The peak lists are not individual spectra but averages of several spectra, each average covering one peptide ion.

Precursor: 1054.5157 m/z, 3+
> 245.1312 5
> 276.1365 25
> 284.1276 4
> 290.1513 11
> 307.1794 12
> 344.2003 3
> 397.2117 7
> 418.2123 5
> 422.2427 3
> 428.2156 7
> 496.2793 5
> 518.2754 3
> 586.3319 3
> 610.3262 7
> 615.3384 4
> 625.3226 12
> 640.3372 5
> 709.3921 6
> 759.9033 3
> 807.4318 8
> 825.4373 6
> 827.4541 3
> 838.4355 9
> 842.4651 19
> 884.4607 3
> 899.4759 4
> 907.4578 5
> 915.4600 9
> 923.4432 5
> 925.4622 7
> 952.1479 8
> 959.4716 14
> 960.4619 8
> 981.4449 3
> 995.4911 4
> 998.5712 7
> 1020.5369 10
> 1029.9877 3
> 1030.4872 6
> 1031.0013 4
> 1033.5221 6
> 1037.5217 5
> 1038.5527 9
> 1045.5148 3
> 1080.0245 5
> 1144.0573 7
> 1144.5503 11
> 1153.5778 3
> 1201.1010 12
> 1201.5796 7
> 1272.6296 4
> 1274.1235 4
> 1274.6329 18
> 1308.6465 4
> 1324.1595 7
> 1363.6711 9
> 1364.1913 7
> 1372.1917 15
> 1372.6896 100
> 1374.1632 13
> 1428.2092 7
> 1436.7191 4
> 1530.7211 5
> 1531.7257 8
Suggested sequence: AAFQPVFLEVVDESYRHN[Deamidated]VPAGSESHFK
P(correct): 0.90
PTMs: deamidation on N18
Chemical formula: C144H209N37O44
Calculated monoisotopic mass: 3160.5254 Da
Intensity explained: 49%
Bond coverage: 11 of 27
Interpreted peaks:
mz,ion
276.1365,int FQ
290.1513,b3
344.2003,int PVF
418.2123,b4
518.2754,y4
586.3319,int PVFLE
923.4432,y16²⁺
959.4716,y9
960.4619,y9 iso1
1030.4872,y18²⁺
1031.0013,y18²⁺ iso1
1080.0245,y19²⁺
1144.5503,y20²⁺
1201.1010,y21²⁺
1274.6329,y22²⁺
1324.1595,y23²⁺
1363.6711,y24-H2O²⁺
1364.1913,y24-H2O²⁺ iso1
1372.6896,y24²⁺
1428.2092,y25-NH3²⁺
1436.7191,y25²⁺

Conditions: Derived from Escherichia coli. The spectra were recorded with HCD fragmentation.